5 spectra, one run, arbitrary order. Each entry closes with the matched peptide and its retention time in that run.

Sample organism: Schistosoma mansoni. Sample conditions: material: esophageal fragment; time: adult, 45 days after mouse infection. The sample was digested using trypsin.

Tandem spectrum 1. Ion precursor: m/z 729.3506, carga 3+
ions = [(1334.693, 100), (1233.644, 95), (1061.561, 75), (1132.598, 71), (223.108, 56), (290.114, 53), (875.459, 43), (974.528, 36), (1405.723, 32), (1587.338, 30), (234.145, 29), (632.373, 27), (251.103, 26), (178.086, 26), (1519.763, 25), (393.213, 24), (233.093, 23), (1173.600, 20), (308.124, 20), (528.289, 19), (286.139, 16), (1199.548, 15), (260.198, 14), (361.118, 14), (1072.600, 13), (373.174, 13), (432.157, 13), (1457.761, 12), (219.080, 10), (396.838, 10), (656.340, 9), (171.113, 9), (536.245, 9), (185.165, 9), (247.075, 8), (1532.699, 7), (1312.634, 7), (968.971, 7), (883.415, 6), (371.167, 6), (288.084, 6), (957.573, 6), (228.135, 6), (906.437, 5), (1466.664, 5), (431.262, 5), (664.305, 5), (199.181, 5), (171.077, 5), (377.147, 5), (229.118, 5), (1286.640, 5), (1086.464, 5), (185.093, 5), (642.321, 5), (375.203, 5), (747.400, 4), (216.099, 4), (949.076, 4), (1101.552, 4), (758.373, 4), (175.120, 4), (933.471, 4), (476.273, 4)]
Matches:
* YSGIDMNATTASVQDRIESK, 99%
Interpreted peaks:
* 234.15 = y2
* 476.27 = y4
* 632.37 = y5
* 747.40 = y6
* 875.46 = y7
* 974.53 = y8
* 1061.56 = y9
* 1132.60 = y10
* 1233.64 = y11
* 1334.69 = y12
* 1405.72 = y13
* 1519.76 = y14
* 251.10 = b2
* 308.12 = b3
* 233.09 = b2-H2O
* 290.11 = b3-H2O
* 223.11 = a2
* 171.11 = int. GI
* 219.08 = int. DM-CO
* 228.14 = int. VQ
* 229.12 = int. ID
* 247.08 = int. DM
* 286.14 = int. GID
* 361.12 = int. DMN
* 373.17 = int. SGID
* 432.16 = int. DMNA
Eluted at 46.8 min

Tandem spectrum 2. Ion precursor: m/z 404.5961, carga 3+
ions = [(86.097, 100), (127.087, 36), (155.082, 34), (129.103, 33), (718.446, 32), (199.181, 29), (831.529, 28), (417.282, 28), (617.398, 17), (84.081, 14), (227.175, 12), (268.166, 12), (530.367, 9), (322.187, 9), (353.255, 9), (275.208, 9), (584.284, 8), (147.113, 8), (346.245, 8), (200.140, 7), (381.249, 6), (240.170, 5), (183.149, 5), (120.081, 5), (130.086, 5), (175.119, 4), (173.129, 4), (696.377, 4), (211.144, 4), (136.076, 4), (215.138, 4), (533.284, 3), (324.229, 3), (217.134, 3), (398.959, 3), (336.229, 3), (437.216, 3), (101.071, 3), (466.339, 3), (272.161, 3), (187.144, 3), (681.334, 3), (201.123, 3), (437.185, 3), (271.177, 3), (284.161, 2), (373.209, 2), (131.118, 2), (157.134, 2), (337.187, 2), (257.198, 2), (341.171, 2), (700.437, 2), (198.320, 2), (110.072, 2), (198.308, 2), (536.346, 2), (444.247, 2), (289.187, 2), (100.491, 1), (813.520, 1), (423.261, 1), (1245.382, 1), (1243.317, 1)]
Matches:
* GPLILTSLAAKK, 99%
Interpreted peaks:
* 147.11 = y1
* 275.21 = y2
* 346.25 = y3
* 417.28 = y4
* 530.37 = y5
* 617.40 = y6
* 718.45 = y7
* 831.53 = y8
* 155.08 = b2
* 268.17 = b3
* 381.25 = b4
* 129.10 = y1-H2O
* 130.09 = y1-NH3
* 257.20 = y2-H2O
* 700.44 = y7-H2O
* 813.52 = y8-H2O
* 127.09 = a2
* 240.17 = a3
* 353.26 = a4
* 173.13 = int. SL-CO
* 183.15 = int. PL-CO
* 187.14 = int. LT-CO
* 199.18 = int. LI-CO
* 200.14 = int. AK
* 201.12 = int. SL
* 211.14 = int. PL
* 215.14 = int. LT
* 227.18 = int. LI
* 271.18 = int. AAK
* 272.16 = int. SLA
* 324.23 = int. PLI
* 373.21 = int. TSLA
* 84.08 = immonium K-NH3
* 86.10 = immonium L/I
Eluted at 44.6 min

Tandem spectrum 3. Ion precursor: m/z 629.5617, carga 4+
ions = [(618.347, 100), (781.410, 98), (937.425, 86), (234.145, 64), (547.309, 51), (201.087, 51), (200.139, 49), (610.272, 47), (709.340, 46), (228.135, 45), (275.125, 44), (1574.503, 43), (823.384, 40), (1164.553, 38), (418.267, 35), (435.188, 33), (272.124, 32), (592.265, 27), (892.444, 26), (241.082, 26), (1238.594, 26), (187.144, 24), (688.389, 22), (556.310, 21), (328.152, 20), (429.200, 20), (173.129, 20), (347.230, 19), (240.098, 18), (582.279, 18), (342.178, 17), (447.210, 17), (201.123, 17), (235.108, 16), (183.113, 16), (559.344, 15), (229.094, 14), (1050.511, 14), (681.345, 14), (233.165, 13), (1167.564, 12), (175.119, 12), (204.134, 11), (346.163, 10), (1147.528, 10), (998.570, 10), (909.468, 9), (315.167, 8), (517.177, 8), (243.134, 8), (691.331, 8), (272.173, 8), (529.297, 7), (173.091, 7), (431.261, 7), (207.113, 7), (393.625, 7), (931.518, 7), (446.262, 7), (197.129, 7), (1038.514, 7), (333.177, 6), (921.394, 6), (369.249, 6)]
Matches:
* HHATYVNNLNIAEEQYAEAISK, 99%
Interpreted peaks:
* 234.15 = y2
* 347.23 = y3
* 418.27 = y4
* 547.31 = y5
* 618.35 = y6
* 781.41 = y7
* 909.47 = y8
* 1038.51 = y9
* 1167.56 = y10
* 1238.59 = y11
* 275.13 = b2
* 346.16 = b3
* 447.21 = b4
* 610.27 = b5
* 709.34 = b6
* 823.38 = b7
* 937.43 = b8
* 1050.51 = b9
* 1164.55 = b10
* 201.12 = y4-NH3++
* 529.30 = y5-H2O
* 892.44 = y8-NH3
* 328.15 = b3-H2O
* 429.20 = b4-H2O
* 592.27 = b5-H2O
* 691.33 = b6-H2O
* 1147.53 = b10-NH3
* 582.28 = a5
* 681.35 = a6
* 173.09 = int. AT
* 200.14 = int. NL-CO
* 201.09 = int. AE
* 207.11 = int. YA-CO
* 228.14 = int. NL
* 229.09 = int. NN
* 235.11 = int. YA
* 272.12 = int. AEA
* 342.18 = int. NNL
* 435.19 = int. YAEA
Eluted at 52.1 min

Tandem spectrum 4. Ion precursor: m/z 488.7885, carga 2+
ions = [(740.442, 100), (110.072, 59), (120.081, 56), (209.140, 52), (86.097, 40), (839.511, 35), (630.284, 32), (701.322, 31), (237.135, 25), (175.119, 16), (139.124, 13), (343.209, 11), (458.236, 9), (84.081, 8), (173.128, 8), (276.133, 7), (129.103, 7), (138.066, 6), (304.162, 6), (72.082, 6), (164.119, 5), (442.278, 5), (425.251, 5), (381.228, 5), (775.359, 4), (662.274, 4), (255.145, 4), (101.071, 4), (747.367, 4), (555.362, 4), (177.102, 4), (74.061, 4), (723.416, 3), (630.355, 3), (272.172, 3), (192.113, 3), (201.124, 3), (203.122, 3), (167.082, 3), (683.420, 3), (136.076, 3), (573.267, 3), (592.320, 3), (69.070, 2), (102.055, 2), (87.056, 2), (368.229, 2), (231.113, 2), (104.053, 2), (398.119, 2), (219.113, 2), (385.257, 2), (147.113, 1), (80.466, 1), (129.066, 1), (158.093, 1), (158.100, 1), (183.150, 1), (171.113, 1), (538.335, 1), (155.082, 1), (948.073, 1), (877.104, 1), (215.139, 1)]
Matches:
* HVGQLGPIR, 98%
Interpreted peaks:
* 175.12 = y1
* 385.26 = y3
* 442.28 = y4
* 555.36 = y5
* 683.42 = y6
* 740.44 = y7
* 839.51 = y8
* 237.14 = b2
* 592.32 = b6
* 158.09 = y1-NH3
* 368.23 = y3-NH3
* 425.25 = y4-NH3
* 538.34 = y5-NH3
* 723.42 = y7-NH3
* 209.14 = a2
* 155.08 = int. GP
* 171.11 = int. LG
* 72.08 = immonium V
* 86.10 = immonium L/I
* 101.07 = immonium Q
* 110.07 = immonium H
Eluted at 28.6 min

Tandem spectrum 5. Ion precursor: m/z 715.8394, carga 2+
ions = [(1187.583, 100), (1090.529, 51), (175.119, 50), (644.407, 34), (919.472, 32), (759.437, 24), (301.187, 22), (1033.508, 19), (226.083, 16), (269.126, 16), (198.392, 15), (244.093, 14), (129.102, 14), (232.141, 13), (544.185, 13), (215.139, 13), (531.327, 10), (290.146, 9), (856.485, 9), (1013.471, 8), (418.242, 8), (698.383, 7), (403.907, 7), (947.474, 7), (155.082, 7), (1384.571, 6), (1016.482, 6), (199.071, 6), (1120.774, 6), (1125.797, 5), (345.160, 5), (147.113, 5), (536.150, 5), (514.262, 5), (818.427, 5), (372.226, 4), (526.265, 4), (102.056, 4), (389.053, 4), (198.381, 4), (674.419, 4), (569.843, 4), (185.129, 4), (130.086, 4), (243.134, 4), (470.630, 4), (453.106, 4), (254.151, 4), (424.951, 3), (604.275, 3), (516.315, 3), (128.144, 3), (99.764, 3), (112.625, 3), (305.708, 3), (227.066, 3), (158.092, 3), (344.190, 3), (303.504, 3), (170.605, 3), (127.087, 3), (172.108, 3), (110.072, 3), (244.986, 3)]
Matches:
* ENPGNC(cam)DLIKDR, 99%
Interpreted peaks:
* 175.12 = y1
* 290.15 = y2
* 418.24 = y3
* 531.33 = y4
* 644.41 = y5
* 759.44 = y6
* 919.47 = y7
* 1033.51 = y8
* 1090.53 = y9
* 1187.58 = y10
* 244.09 = b2
* 158.09 = y1-NH3
* 1016.48 = y8-NH3
* 226.08 = b2-H2O
* 227.07 = b2-NH3
* 102.06 = a1
* 127.09 = int. PG-CO
* 155.08 = int. PG
* 269.13 = int. NPG
* 544.19 = int. PGNC(cam)D
Eluted at 27.6 min